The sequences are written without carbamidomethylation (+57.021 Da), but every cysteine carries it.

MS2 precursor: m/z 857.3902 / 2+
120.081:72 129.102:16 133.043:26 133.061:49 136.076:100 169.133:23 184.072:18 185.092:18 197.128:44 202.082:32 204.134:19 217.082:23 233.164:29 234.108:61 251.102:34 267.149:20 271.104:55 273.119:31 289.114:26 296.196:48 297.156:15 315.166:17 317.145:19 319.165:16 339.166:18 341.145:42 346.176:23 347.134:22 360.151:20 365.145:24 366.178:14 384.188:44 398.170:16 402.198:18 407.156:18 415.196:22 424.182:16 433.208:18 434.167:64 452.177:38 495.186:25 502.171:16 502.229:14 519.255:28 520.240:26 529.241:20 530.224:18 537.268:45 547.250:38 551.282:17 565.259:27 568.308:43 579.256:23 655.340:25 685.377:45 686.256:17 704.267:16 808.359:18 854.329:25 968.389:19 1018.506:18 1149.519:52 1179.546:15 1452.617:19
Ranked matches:
#1 YSNSLPVVSNASCTTN: firm
Molecular formula: C70H112N20O28S
Calculated monoisotopic mass: 1712.7676 Da
Precursor error: -1.0 ppm
Cleavages seen: 8 of 15
Peak assignments: 133.043 [Imm-C(cam)] | 133.061 [y1] | 136.076 [Imm-Y] | 217.082 [y2-NH3] | 234.108 [y2] | 251.102 [b2] | 271.104 [internal SNS-H2O] | 273.119 [internal SNA] | 289.114 [internal SNS] | 296.196 [internal PVV] | 297.156 [internal NSL-H2O] | 315.166 [internal NSL] | 317.145 [y3-H2O] | 347.134 [b3-H2O] | 360.151 [internal SNAS] | 365.145 [b3] | 402.198 [internal SNSL] | 424.182 [a4] | 434.167 [b4-H2O] | 452.177 [b4] | 495.186 [y4] | 537.268 [a5] | 547.250 [b5-H2O] | 565.259 [b5] | 568.308 [internal PVVSNA] | 854.329 [y8] | 1149.519 [y11]

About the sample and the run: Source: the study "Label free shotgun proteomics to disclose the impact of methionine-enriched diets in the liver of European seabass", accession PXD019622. The sample comes from Dicentrarchus labrax. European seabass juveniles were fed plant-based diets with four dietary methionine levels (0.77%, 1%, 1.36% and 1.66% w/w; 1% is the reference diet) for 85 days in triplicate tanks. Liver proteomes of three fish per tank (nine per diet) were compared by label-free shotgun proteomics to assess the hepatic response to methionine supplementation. Conditions of this sample: material: liver; time: 85 days of feeding. Proteolytic enzyme: trypsin. The measurements were made on Q Exactive.